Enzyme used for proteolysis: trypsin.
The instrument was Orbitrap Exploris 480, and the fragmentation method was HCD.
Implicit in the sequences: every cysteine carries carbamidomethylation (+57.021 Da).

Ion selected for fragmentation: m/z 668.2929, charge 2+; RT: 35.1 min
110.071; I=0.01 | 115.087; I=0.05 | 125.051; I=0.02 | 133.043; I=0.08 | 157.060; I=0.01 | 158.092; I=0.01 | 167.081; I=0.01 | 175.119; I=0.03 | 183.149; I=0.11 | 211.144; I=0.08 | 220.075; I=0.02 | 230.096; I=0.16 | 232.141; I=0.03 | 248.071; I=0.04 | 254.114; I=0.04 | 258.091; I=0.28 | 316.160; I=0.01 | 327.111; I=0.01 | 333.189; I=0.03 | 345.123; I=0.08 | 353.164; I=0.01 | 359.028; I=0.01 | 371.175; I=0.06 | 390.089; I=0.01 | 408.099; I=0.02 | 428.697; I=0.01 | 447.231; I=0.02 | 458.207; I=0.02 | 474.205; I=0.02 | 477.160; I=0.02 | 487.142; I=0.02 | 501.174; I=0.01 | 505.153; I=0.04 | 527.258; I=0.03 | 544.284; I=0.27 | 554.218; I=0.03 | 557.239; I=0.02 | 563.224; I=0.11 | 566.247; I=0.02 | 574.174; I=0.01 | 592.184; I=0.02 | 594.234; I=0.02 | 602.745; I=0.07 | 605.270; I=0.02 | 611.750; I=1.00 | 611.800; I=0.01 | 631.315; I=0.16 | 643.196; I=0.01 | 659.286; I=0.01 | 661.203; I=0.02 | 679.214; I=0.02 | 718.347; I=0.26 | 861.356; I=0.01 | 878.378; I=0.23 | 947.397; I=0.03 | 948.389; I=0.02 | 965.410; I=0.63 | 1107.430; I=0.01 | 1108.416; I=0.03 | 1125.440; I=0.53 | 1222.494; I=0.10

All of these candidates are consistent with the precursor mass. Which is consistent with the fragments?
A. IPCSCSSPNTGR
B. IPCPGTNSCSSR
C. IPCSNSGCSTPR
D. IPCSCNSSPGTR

Answer: A

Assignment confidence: very high
Annotation:
133.043  Imm-C(cam)
158.092  y1-NH3
175.119  y1
183.149  a2
211.144  b2
220.075  internal-CS-CO
230.096  internal-PC-CO
232.141  y2
248.071  internal-CS
258.091  internal-PC
316.160  y6(2+)
327.111  internal-PCS-H2O
333.189  y3
345.123  internal-PCS
353.164  b3-H2O
371.175  b3
390.089  internal-CSC-H2O
408.099  internal-CSC
447.231  y4
458.207  b4
474.205  y9-H2O(2+)
505.153  internal-PCSC
527.258  y5-NH3
544.284  y5
554.218  y10-H2O(2+)
563.224  y10(2+)
592.184  internal-PCSCS
602.745  y11-H2O(2+)
611.750  y11(2+)
631.315  y6
659.286  precursor-H2O(2+)
679.214  internal-PCSCSS
718.347  y7
861.356  y8-NH3
878.378  y8
947.397  y9-H2O
948.389  y9-NH3
965.410  y9
1107.430  y10-H2O
1108.416  y10-NH3
1125.440  y10
1222.494  y11